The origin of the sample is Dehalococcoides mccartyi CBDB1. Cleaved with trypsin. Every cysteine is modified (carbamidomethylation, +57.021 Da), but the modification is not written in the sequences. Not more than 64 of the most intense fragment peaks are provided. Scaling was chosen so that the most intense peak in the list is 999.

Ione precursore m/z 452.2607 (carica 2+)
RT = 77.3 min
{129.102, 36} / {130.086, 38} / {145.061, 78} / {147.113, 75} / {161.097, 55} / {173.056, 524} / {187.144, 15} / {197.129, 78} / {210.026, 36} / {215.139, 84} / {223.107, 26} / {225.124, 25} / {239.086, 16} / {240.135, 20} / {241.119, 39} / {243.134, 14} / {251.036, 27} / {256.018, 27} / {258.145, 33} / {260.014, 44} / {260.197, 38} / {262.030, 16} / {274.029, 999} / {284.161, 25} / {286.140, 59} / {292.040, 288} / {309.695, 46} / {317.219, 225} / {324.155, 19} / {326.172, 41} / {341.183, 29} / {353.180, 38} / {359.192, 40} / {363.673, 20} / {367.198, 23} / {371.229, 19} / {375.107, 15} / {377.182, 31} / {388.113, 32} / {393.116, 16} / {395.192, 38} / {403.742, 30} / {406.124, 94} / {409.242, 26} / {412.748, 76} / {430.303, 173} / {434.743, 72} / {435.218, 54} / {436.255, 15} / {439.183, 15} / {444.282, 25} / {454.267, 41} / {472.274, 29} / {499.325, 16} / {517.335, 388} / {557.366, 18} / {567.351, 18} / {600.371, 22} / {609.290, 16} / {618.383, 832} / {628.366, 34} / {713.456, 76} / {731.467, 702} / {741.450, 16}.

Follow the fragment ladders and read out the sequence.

The precursor has m/z 452.2607 and charge 2+, which gives a neutral mass of 902.507 Da.

y-ion ladder, read starting at the C-terminus, from H2O plus a proton (19.018):
y1 147.113: +128.095 = K
y2 260.197: +113.084 = L/I
y3 317.219: +57.022 = G
y4 430.303: +113.084 = L/I
y5 517.335: +87.032 = S
y6 618.383: +101.048 = T
y7 731.467: +113.084 = L/I
Last y ion to MH+: 172.05 = tentatively D + G, order unknown

The b series goes from the N-terminus, and its starting value is a proton (1.007):
b ion 173.056: +172.049 = tentatively D + G, order unknown
b ion 286.140: +113.084 = L/I

These steps get as far as (172.049 Da)LTSLGLK, leaving the gaps open. I and L are not distinguished.

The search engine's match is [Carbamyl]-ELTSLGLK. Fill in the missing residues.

172.049 = [Carbamyl]-E (calculated 172.048)
Calculated mass 902.507 Da; observed 902.507 Da.

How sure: 0.90
Explained peaks: 618.383 -> y6, 731.467 -> y7, 173.056 -> b1, 517.335 -> y5, 317.219 -> y3, 430.303 -> y4, 215.139 -> internal-LT, 145.061 -> a1, 197.129 -> internal-LT-H2O, 713.456 -> y7-H2O, 147.113 -> y1, 286.140 -> b2, 309.695 -> y6++, 359.192 -> a3, 260.197 -> y2, 130.086 -> y1-NH3, 129.102 -> y1-H2O, 258.145 -> a2, 600.371 -> y6-H2O, 371.229 -> internal-SLGL, 499.325 -> y5-H2O, 187.144 -> internal-LT-CO